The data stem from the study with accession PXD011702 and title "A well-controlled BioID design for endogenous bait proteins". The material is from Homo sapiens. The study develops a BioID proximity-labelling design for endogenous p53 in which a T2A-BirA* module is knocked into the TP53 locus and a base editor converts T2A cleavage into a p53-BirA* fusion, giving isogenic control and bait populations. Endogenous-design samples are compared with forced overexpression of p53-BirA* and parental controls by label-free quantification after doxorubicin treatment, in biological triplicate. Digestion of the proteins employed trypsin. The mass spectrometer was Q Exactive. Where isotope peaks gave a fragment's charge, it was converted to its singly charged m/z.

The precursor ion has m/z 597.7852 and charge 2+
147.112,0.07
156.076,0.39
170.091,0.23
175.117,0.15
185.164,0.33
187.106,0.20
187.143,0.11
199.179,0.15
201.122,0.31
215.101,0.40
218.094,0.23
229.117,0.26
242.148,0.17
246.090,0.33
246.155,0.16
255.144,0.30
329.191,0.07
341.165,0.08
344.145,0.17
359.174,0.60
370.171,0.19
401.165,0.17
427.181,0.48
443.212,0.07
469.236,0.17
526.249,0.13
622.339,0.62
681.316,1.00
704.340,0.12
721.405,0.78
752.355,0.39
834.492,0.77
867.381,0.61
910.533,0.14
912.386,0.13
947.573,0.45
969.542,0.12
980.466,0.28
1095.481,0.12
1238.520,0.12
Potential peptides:
1. VDIDAPDVDVH 99%
Error: -0.5 ppm | Intensity explained: 43% | Bonds covered: 9 of 10 | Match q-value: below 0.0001 | Protein: Neuroblast differentiation-associated protein AHNAK (AHNAK, Q09666) | Species: Homo sapiens | Precursor neutral mass: 1193.556 Da | Order taken from the database: P6-D7
Explained peaks:
y6: 681.32
y8: 867.38
PDVD internal: 427.18
b2: 215.10
y7: 752.36
y1: 156.08
y2: 255.14
y9: 980.47
a2: 187.11
y3: 370.17
DID internal: 344.15
y4: 469.24
PDVDV internal: 526.25
y10: 1095.48
y6++: 341.17
b4: 443.21